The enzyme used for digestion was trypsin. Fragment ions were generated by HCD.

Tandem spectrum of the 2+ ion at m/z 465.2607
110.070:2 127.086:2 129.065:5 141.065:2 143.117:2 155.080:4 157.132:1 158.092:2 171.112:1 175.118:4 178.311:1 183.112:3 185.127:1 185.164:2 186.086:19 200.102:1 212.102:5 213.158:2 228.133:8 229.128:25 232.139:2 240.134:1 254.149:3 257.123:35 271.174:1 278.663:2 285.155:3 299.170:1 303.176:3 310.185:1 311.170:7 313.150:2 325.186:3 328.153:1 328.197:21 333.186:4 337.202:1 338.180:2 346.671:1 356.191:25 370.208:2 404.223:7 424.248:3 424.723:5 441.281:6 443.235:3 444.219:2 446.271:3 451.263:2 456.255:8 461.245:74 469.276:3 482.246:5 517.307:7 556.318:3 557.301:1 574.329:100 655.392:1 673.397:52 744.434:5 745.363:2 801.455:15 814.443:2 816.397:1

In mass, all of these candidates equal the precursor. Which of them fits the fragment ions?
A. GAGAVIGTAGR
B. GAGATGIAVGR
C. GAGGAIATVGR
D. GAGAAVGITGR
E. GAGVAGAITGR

A
b and y ions matched to peaks: 15 for A, 9 for B, 6 for C, 11 for D and 12 for E.

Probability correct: 99%
Annotation: 129.07 b2 | 143.12 int(AV-CO) | 158.09 a3 | 171.11 int(AV) | 175.12 y1 | 185.16 int(VI-CO) | 186.09 b3 | 200.10 int(AGA) | 213.16 int(VI) | 228.13 int(GAV) | 229.13 a4 | 232.14 y2 | 257.12 b4 | 278.66 y6-H2O²⁺ | 299.17 int(AGAV) | 303.18 y3 | 328.20 y7-H2O²⁺ | 337.20 y7²⁺ | 338.18 b5-H2O | 356.19 b5 | 404.22 y4 | 441.28 a6 | 443.24 y5-H2O | 444.22 y5-NH3 | 451.26 b6-H2O | 456.26 parent-H2O²⁺ | 461.25 y5 | 469.28 b6 | 556.32 y6-H2O | 557.30 y6-NH3 | 574.33 y6 | 655.39 y7-H2O | 673.40 y7 | 744.43 y8 | 801.46 y9